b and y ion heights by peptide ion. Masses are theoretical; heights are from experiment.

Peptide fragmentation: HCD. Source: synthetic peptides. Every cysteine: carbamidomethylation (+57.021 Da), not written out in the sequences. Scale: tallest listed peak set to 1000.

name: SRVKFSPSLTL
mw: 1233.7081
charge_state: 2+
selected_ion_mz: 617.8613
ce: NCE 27
mass_to_charge: [132.10,233.15,244.14,346.23,353.21,401.73,445.25,471.30,501.79,530.32,552.31,617.35,618.37,705.40,764.42,802.46,889.49,1002.57,1103.62]
RelativeIntensity: [7,82,9,5,1,6,25,17,163,53,175,43,1000,46,14,6,21,69,6]
label: ["y1+","y2+","b2+","y3+","b6++","b7++","b8++","b4+","b9++","y5+","b10++","y6+","b5+","b6+","y7+","b7+","b8+","b9+","b10+"]

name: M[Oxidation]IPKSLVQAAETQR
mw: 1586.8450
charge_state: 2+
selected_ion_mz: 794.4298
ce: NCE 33
mass_to_charge: [175.12,261.13,404.23,604.30,615.84,664.37,675.34,803.40,902.47,1015.55,1102.59,1230.68,1327.73]
RelativeIntensity: [157,213,100,111,73,1000,143,294,320,105,526,101,603]
label: ["y1+","b2+","y3+","y5+","y11++","y12++","y6+","y7+","y8+","y9+","y10+","y11+","y12+"]

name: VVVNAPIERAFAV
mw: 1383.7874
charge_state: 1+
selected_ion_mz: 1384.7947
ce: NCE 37
mass_to_charge: [199.14,298.21,412.26,483.29,563.33,902.51,1285.73]
RelativeIntensity: [504,217,146,317,372,146,1000]
label: ["b2+","b3+","b4+","b5+","y5+","y8+","y12+"]

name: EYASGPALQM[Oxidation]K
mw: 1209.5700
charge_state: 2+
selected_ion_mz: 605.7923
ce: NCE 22
mass_to_charge: [147.11,293.11,294.15,352.19,364.15,380.70,422.21,424.22,451.18,459.74,508.20,535.29,541.27,676.29,703.38,760.40,789.38,847.43,917.44,918.47,1064.47]
RelativeIntensity: [128,460,222,147,258,140,451,480,122,476,130,269,108,37,933,1000,95,938,41,806,39]
label: ["y1+","b2+","y2+","y6++","b3+","y7++","y3+","y8++","b4+","y9++","b5+","y4+","y10++","b7+","y6+","y7+","b8+","y8+","b9+","y9+","b10+"]

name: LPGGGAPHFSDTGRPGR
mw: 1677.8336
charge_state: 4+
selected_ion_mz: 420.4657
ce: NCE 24
mass_to_charge: [175.12,211.14,268.17,322.19,329.19,344.18,409.54,423.21,452.23,453.25,471.23,490.24,496.75,522.59,565.28,613.80,649.32,677.83,706.34,734.86]
RelativeIntensity: [37,68,18,193,18,25,62,56,51,21,105,810,234,1000,64,250,17,19,56,98]
label: ["y1+","b2+","b3+","y6++","y3+","b8++","y11+++","y8++","y13+++","b6+","y14+++","y15+++","y9++","y16+++","y10++","y11++","y12++","y13++","y14++","y15++"]

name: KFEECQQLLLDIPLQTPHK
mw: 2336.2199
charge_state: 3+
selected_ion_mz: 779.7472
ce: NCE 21
mass_to_charge: [147.11,276.17,284.17,381.22,405.21,410.74,467.28,475.71,482.27,524.79,532.25,534.26,581.33,588.79,610.33,645.33,702.85,723.41,759.39,820.47,822.48,928.48,933.55,950.40,979.01,1048.58,1063.49,1096.06,1161.66,1176.57,1274.75,1289.66,1404.68,1517.77]
RelativeIntensity: [13,9,6,51,20,317,80,62,34,11,146,19,39,240,33,134,483,24,130,1000,66,13,66,67,16,158,115,14,91,90,20,13,119,73]
label: ["y1+","b2+","y2+","y3+","b3+","y7++","y8++","b7++","y4+","y9++","b8++","b4+","y10++","b9++","y5+","b10++","b11++","y6+","b12++","y7+","y14++","b15++","y8+","b7+","b16++","y9+","b8+","b18++","y10+","b9+","y11+","b10+","b11+","b12+"]

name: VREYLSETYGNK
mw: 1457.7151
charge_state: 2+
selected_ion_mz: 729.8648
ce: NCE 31
mass_to_charge: [147.11,261.16,318.18,481.24,489.75,582.29,661.37,748.40,798.36,877.44,978.49,1141.55,1198.57,1312.62]
RelativeIntensity: [518,672,827,502,109,385,482,143,112,1000,931,876,856,398]
label: ["y1+","y2+","y3+","y4+","b8++","y5+","b5+","b6+","y7+","b7+","b8+","b9+","b10+","b11+"]